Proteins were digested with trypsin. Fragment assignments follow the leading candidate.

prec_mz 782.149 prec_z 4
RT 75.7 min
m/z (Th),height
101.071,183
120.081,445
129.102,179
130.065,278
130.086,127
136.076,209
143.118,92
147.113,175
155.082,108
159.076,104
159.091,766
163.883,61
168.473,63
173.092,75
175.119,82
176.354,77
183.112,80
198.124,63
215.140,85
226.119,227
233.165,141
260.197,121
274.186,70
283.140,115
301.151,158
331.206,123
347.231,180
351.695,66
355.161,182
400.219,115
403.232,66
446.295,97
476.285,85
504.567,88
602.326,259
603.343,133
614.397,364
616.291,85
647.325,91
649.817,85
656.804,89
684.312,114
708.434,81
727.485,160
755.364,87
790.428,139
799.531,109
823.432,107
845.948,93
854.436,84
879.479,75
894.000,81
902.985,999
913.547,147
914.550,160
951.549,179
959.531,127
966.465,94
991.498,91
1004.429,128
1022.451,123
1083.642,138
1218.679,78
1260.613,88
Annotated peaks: 902.985 -> y16++, 159.091 -> Imm-W, 602.326 -> y16+++, 226.119 -> internal-PQ, 136.076 -> Imm-Y, 101.071 -> Imm-Q, 355.161 -> internal-PQE, 347.231 -> y3, 951.549 -> y8, 129.102 -> y1-H2O, 147.113 -> y1, 301.151 -> b3, 790.428 -> y14++, 1004.429 -> b9-H2O, 959.531 -> y17++, 130.086 -> y1-NH3, 1022.451 -> b9, 260.197 -> y2, 283.140 -> b3-H2O, 400.219 -> b4, 155.082 -> b2-H2O, 446.295 -> y4, 845.948 -> y15-NH3++, 215.140 -> y4-NH3++, 476.285 -> y8++, 708.434 -> y6, 894.000 -> y16-H2O++, 1218.679 -> y11-H2O, 173.092 -> b2, 403.232 -> y7-H2O++, 198.124 -> internal-PQ-CO
Possible identities:
  ATQVYDQDTWLPQETLDAVKDYVVSIK [secure, 99%]
Molecular formula: C141H217N33O47; Bonds covered: 13 of 26; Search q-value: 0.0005; Observed mass: 3124.567 Da; Order not fixed by the main ion series: A1-T2, Y5-T9, P12-Q13, E14-V19, K20-D21, Y22-V23
Probable second peptide in the scan: FISGYTQGTVGFGIDAIGLLGVR (3+, m/z 781.09): 175.119 -> y1, 274.186 -> y2, 331.206 -> y3, 614.397 -> y6, 727.485 -> y7, 913.547 -> y9